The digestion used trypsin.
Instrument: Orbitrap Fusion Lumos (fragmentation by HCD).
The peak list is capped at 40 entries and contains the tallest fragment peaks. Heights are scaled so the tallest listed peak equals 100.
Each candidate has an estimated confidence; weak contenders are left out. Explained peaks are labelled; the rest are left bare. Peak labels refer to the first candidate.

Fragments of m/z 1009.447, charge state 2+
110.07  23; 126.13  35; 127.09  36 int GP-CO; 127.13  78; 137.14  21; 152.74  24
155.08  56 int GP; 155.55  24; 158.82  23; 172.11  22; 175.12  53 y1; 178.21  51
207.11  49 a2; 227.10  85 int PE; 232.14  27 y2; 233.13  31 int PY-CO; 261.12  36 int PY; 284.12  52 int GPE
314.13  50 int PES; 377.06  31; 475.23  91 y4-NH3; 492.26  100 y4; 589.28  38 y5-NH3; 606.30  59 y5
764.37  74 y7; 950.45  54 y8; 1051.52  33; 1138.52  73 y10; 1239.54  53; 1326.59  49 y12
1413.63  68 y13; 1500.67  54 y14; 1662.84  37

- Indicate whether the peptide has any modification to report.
  No, nothing to report.

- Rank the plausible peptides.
  SFGPESSSTSTWSANPYGR
Assignment confidence: very high, 99%